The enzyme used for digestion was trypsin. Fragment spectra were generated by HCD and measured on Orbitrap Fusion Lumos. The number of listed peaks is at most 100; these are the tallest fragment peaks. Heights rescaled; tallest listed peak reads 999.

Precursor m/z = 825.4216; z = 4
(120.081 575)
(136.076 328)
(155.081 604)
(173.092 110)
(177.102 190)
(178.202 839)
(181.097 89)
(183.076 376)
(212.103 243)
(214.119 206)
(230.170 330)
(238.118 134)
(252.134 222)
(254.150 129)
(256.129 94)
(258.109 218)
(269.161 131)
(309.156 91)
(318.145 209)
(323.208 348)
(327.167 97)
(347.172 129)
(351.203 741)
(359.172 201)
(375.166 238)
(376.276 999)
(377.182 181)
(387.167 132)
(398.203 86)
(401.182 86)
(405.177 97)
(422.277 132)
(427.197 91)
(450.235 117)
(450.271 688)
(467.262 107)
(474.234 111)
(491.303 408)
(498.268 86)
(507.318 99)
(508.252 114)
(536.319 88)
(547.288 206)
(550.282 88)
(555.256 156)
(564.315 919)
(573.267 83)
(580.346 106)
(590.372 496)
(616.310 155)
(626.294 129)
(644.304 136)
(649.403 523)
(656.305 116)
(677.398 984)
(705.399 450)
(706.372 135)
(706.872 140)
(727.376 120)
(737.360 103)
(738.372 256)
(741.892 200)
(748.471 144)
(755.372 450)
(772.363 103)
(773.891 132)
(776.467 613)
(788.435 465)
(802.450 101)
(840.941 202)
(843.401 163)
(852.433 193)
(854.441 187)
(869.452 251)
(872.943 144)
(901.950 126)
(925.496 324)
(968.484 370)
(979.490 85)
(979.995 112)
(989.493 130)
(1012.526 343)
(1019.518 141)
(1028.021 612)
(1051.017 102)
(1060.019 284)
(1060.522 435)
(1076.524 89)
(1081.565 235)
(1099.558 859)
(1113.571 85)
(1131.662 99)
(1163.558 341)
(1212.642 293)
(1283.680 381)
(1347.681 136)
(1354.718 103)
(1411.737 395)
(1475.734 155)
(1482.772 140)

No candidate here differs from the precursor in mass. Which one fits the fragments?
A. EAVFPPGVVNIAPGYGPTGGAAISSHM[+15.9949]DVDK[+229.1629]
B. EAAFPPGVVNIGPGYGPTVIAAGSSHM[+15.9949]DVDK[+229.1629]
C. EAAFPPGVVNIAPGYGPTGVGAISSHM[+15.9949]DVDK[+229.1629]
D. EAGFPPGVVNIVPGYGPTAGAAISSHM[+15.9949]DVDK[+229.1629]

It's D: EAGFPPGVVNIVPGYGPTAGAAISSHM[+15.9949]DVDK[+229.1629]. b and y ions matched in the spectrum: 11 for A, 10 for B, 9 for C and 21 for D.

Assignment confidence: 0.99
Matched peaks: imm. F at 120.081, imm. Y at 136.076, a2 at 173.092, b2-18 at 183.076, cleaved tag at 230.170, internal GPT-18 at 238.118, internal PPG at 252.134, internal PGV at 254.150, internal GPT at 256.129, b3 at 258.109, internal PGY at 318.145, internal GPTA at 327.167, internal PPGV at 351.203, internal PGYG at 375.166, y1 at 376.276, a4 at 377.182, b4-18 at 387.167, internal PTAGA at 398.203, b4 at 405.177, internal PPGVV at 450.271, internal PGVVN at 467.262, y2 at 491.303, internal PPGVVN at 564.315, internal PGYGPT at 573.267, internal PGVVNI at 580.346, y3 at 590.372, b7 at 656.305, y4 at 705.399, y12-64^2 at 706.372, y12-64^2 isotope at 706.872, a8 at 727.376, b8-18 at 737.360, y12^2 at 738.372, y13-64^2 at 741.892, b8 at 755.372, y13^2 at 773.891, y5-64 at 788.435, y15-64^2 at 840.941, y5 at 852.433, b9 at 854.441, y15^2 at 872.943, y6-64 at 925.496, b10 at 968.484, y6 at 989.493, y7-64 at 1012.526, y19-64^2 at 1028.021, y19-18^2 at 1051.017, y19^2 at 1060.019, y19^2 isotope at 1060.522, y7 at 1076.524, b11 at 1081.565, y8-64 at 1099.558, y8 at 1163.558, y9-64 at 1212.642, y10-64 at 1283.680, y10 at 1347.681, y11-64 at 1354.718, y12-64 at 1411.737, y12 at 1475.734, y13-64 at 1482.772